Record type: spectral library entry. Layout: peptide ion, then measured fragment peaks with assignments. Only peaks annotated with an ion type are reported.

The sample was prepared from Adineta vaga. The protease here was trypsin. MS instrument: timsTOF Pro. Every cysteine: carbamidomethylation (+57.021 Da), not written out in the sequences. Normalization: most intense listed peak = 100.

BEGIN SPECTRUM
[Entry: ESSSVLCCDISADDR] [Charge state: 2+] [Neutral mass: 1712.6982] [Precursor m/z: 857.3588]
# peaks
286.101 4 = b3-H2O
290.145 12 = y2
361.174 6 = internal SSSV
373.136 24 = b4-H2O
387.227 4 = internal SSVL
391.148 24 = b4
405.174 21 = y3
436.100 5 = internal CCD
462.220 29 = a5
472.206 97 = b5-H2O
476.210 28 = y4
490.214 44 = b5
556.212 9 = y9²⁺
556.712 10 = y9²⁺ iso1
563.243 100 = y5
575.309 19 = a6
585.288 52 = b6-H2O
603.299 46 = b6
612.754 26 = y10²⁺
662.285 4 = y11²⁺
662.790 4 = y11²⁺ iso1
676.331 37 = y6
705.807 13 = y12²⁺
745.317 24 = b7-H2O
749.318 14 = y13²⁺
749.820 17 = y13²⁺ iso1
763.331 10 = b7
791.356 49 = y7
792.838 8 = y14²⁺
848.358 20 = p-H2O²⁺
905.351 4 = b8-H2O
923.369 5 = b8
951.382 79 = y8
1038.394 7 = b9
1094.387 6 = y9-NH3
1111.415 95 = y9
1133.459 6 = b10-H2O
1151.469 5 = b10
1224.499 82 = y10
1323.572 7 = y11
END SPECTRUM
Probability: 0.99

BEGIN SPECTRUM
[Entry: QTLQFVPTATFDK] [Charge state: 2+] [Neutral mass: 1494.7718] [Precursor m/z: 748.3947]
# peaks
212.103 2 = b2-H2O
230.114 5 = b2
242.150 4 = internal LQ
298.177 2 = internal VPT
325.188 6 = b3-H2O
326.172 3 = b3-NH3
343.198 11 = b3
375.203 4 = internal QFV
389.220 3 = internal LQF
453.243 6 = b4-H2O
454.231 22 = b4-NH3
471.258 9 = b4
488.288 2 = internal LQFV
490.270 3 = internal TLQF
510.258 10 = y4
568.291 2 = y10-H2O²⁺
581.292 7 = y5
600.316 9 = b5-H2O
601.297 21 = b5-NH3
618.325 10 = b5
633.290 7 = internal PTATFD
682.342 6 = y6
689.400 3 = a6
699.383 12 = b6-H2O
700.374 11 = b6-NH3
717.390 6 = b6
739.388 45 = p-H2O²⁺
761.386 5 = y7-H2O
779.394 100 = y7
878.460 27 = y8
1025.528 27 = y9
1135.572 2 = y10-H2O
1136.566 8 = y10-NH3
1153.589 11 = y10
1266.672 7 = y11
END SPECTRUM
Probability: 0.99

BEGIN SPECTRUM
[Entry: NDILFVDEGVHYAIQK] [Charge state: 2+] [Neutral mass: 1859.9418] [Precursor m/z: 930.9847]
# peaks
230.077 21 = b2
257.160 9 = y2-H2O
313.185 12 = internal AIQ
315.167 12 = a3
343.161 95 = b3
388.257 20 = y3
456.248 100 = b4
459.293 33 = y4
475.253 13 = internal LFVD
575.316 11 = a5
586.292 20 = b5-NH3
603.312 56 = b5
622.362 26 = y5
702.379 15 = b6
703.370 58 = y12²⁺
759.413 56 = y6
759.896 27 = y13²⁺
816.448 21 = y14²⁺
817.406 8 = b7
858.486 12 = y7
915.510 41 = y8
922.471 26 = p-NH3²⁺
922.970 45 = p-NH3²⁺ iso1
1026.535 9 = y9-H2O
1044.550 28 = y9
1159.572 67 = y10
1258.641 42 = y11
1405.707 40 = y12
1518.803 10 = y13
END SPECTRUM
Probability: 0.99

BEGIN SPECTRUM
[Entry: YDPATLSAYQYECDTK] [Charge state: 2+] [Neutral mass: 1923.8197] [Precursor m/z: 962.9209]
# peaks
383.231 6 = internal PATL
470.264 8 = internal PATLS
523.213 7 = y4
530.228 8 = b5-H2O
541.302 11 = internal PATLSA
548.234 17 = b5
643.310 42 = b6-H2O
652.262 16 = y5
661.318 41 = b6
801.385 11 = b8-H2O
815.327 6 = y6
815.373 15 = y14-NH3²⁺
819.391 11 = b8
823.874 100 = y14²⁺
943.391 10 = y7
954.419 22 = p-NH3²⁺
1106.450 17 = y8
1264.513 28 = y10
END SPECTRUM
Probability: 0.99

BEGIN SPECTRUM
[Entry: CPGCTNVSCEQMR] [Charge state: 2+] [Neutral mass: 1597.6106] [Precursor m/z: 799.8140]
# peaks
315.112 10 = b3
434.217 19 = y3
475.143 21 = b4
562.746 15 = y9²⁺
563.269 11 = y4
719.797 74 = y12²⁺
723.299 9 = y5
790.812 100 = p-H2O²⁺
810.325 43 = y6
1107.459 8 = y9-NH3
1124.486 28 = y9
1284.519 8 = y10
1341.524 12 = y11
END SPECTRUM
Probability: 0.99